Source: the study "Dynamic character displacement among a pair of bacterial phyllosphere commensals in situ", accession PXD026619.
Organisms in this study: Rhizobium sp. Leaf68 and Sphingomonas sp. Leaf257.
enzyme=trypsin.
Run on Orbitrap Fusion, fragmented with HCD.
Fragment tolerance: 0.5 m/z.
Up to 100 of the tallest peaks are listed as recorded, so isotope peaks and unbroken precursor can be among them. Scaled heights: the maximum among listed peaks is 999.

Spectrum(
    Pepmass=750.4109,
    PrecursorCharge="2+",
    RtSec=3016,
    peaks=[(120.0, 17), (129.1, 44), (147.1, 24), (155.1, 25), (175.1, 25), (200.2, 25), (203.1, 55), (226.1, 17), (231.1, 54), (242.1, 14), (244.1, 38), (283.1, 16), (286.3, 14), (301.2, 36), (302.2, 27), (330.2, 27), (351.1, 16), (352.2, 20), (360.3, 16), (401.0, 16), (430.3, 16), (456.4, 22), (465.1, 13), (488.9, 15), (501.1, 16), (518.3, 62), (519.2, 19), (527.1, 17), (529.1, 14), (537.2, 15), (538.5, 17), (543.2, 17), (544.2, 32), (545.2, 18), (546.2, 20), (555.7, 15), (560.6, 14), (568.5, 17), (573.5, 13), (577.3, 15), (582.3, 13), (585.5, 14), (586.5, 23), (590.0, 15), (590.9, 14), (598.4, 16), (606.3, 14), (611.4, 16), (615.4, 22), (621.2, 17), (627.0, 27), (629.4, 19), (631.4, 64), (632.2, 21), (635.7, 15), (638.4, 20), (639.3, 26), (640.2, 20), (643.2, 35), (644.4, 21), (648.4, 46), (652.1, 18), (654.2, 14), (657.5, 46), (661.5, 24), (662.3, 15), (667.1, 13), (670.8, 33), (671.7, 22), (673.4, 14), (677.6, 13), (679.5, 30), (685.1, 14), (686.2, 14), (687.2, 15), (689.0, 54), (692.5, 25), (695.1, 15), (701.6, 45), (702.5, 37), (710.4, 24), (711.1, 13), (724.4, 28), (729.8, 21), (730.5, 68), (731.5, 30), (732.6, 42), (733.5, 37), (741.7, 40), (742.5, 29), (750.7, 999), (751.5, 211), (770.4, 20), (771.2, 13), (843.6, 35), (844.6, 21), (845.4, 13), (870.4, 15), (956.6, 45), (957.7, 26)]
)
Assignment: KGDGGELIVLGTGQR
Estimated confidence: near certain
Chemical formula: C63H110N20O22
Monoisotopic mass: 1498.8104 Da
Matched intensity: 17%
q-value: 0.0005
Protein match: Cell division protein FtsA (ftsA, A0ABU5LRW8)
Residues whose order the peaks leave open: K1-D3, G4-E6, G11-T12, G13-Q14
Ion assignments: y1 175.1, y3 360.3, y5 518.3, y6 631.4, y7 730.5, y8 843.6, y9 956.6, b3 301.2, b6 544.2, b8 770.4, b3-H2O 283.1, b7-H2O 639.3, prec-H2O++ 741.7, y5 isotope 519.2, y6 isotope 632.2, y7 isotope 731.5, y8 isotope 844.6, y9 isotope 957.7